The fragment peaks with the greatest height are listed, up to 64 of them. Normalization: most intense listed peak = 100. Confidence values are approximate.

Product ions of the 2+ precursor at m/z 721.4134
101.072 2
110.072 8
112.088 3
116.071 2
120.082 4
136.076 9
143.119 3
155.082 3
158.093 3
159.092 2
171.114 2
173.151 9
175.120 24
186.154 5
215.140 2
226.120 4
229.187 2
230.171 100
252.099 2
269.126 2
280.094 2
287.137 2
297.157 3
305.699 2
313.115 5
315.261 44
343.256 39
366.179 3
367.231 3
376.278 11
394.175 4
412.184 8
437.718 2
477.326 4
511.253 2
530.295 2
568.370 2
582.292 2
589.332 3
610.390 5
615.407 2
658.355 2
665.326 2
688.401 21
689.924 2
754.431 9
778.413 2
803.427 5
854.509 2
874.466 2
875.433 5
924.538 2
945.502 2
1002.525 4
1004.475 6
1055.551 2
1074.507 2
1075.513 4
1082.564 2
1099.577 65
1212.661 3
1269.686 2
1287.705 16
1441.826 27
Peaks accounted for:
- 230.171: intact tag
- 1099.577: y11
- 315.261: a1
- 343.256: b1
- 1441.826: p
- 175.120: y1
- 688.401: y6
- 754.431: b6
- 412.184: int PGAAD
- 803.427: y7
- 226.120: int PGA
- 1002.525: y10
- 155.082: int PG
- 158.093: y1-17
- 297.157: int PGAA
- 589.332: y5
- 112.088: immonium R-17
- 143.119: int VA-28
- 287.137: y2-17
- 924.538: b8
- 874.466: y8
- 511.253: int PGAADV
- 215.140: int TL
- 171.114: int VA
- 568.370: b4
- 945.502: y9
Leading candidate: (+229.16)-IPGAADVATLER
Confidence: 0.99
Molecular formula: C60[13C]4H109N16[15N]O20; Calculated mass: 1440.8139 Da; Error: -1.2 ppm; Cleavages seen: 9 of 11; Protein match: Thiol:disulfide interchange protein (H16_A3331, Q0K6H1); Position in protein: 234-245; Taxon: Cupriavidus necator; Measured neutral mass: 1440.812 Da

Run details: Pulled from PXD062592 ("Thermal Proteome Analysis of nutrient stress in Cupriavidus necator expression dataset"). This one is from Cupriavidus necator H16. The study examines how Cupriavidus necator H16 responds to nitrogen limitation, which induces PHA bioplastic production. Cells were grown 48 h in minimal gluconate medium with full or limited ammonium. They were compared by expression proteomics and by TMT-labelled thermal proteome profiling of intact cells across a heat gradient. The sample: strain: H16; material: cells. The sample was digested using trypsin. The measurements were made on Q Exactive. Charge deconvolution was applied to those fragments whose charge was readable.